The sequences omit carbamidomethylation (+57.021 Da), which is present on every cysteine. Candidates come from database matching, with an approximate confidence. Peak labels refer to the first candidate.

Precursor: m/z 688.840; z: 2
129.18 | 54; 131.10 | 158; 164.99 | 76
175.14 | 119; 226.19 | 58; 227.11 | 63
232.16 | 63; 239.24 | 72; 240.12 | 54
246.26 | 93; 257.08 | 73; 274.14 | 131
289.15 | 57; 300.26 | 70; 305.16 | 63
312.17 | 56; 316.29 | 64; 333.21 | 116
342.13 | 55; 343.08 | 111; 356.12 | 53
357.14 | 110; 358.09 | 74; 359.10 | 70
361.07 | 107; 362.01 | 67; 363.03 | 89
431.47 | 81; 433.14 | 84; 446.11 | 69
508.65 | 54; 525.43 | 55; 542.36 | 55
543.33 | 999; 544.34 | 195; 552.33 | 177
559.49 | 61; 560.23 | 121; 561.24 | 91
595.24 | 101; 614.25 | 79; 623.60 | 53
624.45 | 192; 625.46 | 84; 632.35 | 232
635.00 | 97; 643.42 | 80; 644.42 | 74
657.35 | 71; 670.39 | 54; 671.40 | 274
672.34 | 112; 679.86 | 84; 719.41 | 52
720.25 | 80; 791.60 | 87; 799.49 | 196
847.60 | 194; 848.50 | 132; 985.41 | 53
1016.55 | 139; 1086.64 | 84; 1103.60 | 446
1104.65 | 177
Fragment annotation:
m/z 175.14: y1 +R
m/z 232.16: y2 +G
m/z 543.33: y5 +PIT
m/z 671.40: y6 +K
m/z 799.49: y7 +Q
m/z 1016.55: y9 +GC
m/z 1103.60: y10 +S
m/z 552.33: y10^2+
m/z 632.35: y11^2+ +C
m/z 274.14: b2 +LC
m/z 361.07: b3 +S
m/z 1086.64: y10-NH3
m/z 257.08: b2-NH3
m/z 343.08: b3-H2O
m/z 560.23: b5-H2O
m/z 246.26: a2
m/z 333.21: y3 or a3
m/z 679.86: precursor-H2O^2+
m/z 544.34: y5 M+1
m/z 672.34: y6 M+1
m/z 1104.65: y10 M+1
Match: LCSGCQKPITGR [99%]
Mods: only the fixed ones | Formula: C55H97N19O18S2 | Monoisotopic mass: 1375.6700 Da | Cleavages seen: 8 of 11 | From protein: Paxillin (PXN, P49023) | Location: 534-545 | Species: Homo sapiens | Measured neutral mass: 1375.665 Da | Peptide ends: one end was not made by the enzyme | Stretches of unproven order: G4-C5, P8-T10

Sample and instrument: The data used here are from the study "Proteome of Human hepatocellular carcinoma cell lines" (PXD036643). Sample: Homo sapiens. The sample: run type: fraction series; strain: HCCLM3; material: cultured cells; health: hepatocellular carcinoma; medium: DMEM with 10% fetal bovine serum; extract: whole-cell lysate tryptic peptides, high-pH reversed-phase fractionated; fraction: 4. Protein cleavage by trypsin. Instrument and fragmentation method: Q Exactive HF, HCD. Fragment m/z values are accurate only to about 0.5.